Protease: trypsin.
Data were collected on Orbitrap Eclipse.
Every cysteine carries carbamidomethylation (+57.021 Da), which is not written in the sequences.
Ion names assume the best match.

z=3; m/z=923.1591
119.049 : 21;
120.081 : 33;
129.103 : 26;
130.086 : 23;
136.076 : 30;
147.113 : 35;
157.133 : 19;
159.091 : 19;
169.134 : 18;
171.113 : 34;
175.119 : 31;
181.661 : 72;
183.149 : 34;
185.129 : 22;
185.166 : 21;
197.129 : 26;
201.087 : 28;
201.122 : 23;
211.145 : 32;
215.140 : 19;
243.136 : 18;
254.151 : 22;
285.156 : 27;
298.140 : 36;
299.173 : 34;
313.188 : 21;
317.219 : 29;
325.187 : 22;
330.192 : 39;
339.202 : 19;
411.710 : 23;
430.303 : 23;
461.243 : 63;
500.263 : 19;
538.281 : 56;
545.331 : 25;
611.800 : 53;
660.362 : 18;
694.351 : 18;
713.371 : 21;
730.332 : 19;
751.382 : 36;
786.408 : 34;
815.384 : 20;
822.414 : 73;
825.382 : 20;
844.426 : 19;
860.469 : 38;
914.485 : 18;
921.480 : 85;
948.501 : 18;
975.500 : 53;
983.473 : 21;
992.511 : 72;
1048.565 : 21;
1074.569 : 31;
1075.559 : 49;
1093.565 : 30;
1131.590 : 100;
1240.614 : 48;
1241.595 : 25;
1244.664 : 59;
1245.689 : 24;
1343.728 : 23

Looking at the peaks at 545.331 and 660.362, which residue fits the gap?
With a residue mass of 115.027, aspartate (D) matches the gap of 115.031.

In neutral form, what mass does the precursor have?
2766.455 Da, calculated as (m/z − 1.00728) × 3.

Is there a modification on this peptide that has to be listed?
Yes, this peptide carries oxidation on M12.

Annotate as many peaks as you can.
147.113 y1 +K, 317.219 y3 +AV, 430.303 y4 +L, 545.331 y5 +D, 660.362 y6 +D, 860.469 y8 +SL, 975.500 y9 +D, 1074.569 y10 +V, 1131.590 y11 +G, 1244.664 y12 +I, 1343.728 y13 +V, 751.382 b7, 822.414 b8 +A, 411.710 b8^2+, 921.480 b9 +V, 461.243 b9^2+, 992.511 b10 +A, 1093.565 b11 +T, 1240.614 b12 +M(ox), 129.103 y1-H2O, 130.086 y1-NH3, 1075.559 b11-H2O, 538.281 b11-H2O^2+, 611.800 b12-H2O^2+, 157.133 internal LA-CO, 171.113 internal IG, 185.129 internal LA, 201.122 internal SL, 299.173 internal QAV

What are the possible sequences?
HIGLDSQAVATM(ox)LAVIGVDSLDDLAVK
Conf.: 0.99

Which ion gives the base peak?
The peak at m/z 1131.590 is assigned to y11, which represents the last 11 residues (GVDSLDDLAVK), charge 1+.

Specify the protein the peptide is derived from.
Probable glycine dehydrogenase (decarboxylating) (gcvP, P9WN53), residues 11 to 37.